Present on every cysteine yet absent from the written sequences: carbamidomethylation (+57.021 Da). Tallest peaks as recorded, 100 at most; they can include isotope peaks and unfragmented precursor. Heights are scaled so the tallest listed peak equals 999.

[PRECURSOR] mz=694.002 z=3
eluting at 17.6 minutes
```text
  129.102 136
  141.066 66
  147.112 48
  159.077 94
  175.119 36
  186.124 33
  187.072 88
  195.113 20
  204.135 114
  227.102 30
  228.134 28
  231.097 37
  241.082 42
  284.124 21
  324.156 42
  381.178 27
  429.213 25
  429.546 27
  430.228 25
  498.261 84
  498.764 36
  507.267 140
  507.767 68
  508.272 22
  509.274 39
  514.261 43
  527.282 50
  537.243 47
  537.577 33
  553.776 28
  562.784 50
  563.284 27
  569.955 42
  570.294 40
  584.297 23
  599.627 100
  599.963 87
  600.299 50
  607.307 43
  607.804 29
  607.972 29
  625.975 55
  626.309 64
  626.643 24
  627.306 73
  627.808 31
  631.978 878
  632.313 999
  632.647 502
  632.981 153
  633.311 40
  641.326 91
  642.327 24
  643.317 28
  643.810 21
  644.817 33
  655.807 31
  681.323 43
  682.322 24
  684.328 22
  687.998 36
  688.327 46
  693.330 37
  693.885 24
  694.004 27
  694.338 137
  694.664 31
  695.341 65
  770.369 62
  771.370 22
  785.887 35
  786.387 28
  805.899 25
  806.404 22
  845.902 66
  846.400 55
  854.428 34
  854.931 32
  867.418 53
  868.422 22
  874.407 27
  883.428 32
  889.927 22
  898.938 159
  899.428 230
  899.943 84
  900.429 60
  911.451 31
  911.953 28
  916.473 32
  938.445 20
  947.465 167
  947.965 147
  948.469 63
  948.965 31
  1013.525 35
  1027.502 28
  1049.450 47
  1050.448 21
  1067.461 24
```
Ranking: {"GEPPEGKGDSVKEEGGPPEGK": "99%"}
Modifications: none; Formula: C87H138N24O35; Calculated monoisotopic mass: 2078.9756 Da; Protein match: Filensin (BFSP1, Q06002); Position in protein: 545-565; Taxon: Bos taurus; Order taken from the database: G1-E2, G6-D9, S10-V11, K12-E13
Interpreted peaks: y1-H2O = 129.102, y1 = 147.112, a2 = 159.077, y2-H2O = 186.124, b2 = 187.072, y2 = 204.135, b3 = 284.124, int. EPP = 324.156, b4 = 381.178, y4 = 430.228, y5-H2O = 509.274, y10²⁺ = 514.261, y5 = 527.282, y6 = 584.297, y18³⁺ = 599.627, y18³⁺ isotope = 599.963, y18³⁺ 2nd isotope = 600.299, y12²⁺ = 607.307, y12²⁺ isotope = 607.804, y19³⁺ = 631.978, y19³⁺ isotope = 632.313, y19³⁺ 2nd isotope = 632.647, y19³⁺ 3rd isotope = 632.981, y7 = 641.326, y7 isotope = 642.327, b13²⁺ = 655.807, y14-H2O²⁺ = 684.328, precursor-H2O³⁺ = 687.998, precursor-H2O³⁺ isotope = 688.327, precursor³⁺ = 694.004, y8 = 770.369, y8 isotope = 771.370, y16²⁺ = 785.887, y16²⁺ isotope = 786.387, b18²⁺ = 874.407, y18-H2O²⁺ = 889.927, y18²⁺ = 898.938, y19-H2O²⁺ = 938.445, y19²⁺ = 947.465, y19²⁺ isotope = 947.965, y19²⁺ 2nd isotope = 948.469, y19²⁺ 3rd isotope = 948.965, y10 = 1027.502

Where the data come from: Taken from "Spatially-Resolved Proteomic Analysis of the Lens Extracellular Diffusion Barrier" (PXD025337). The origin of the sample is Bos taurus. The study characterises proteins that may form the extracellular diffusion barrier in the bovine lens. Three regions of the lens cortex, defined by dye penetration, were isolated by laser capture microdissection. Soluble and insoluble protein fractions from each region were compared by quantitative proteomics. The sample: material: lens cortex (laser capture microdissected). The enzyme used for digestion was trypsin. Fragmentation was carried out by HCD, with Q Exactive Plus as the instrument.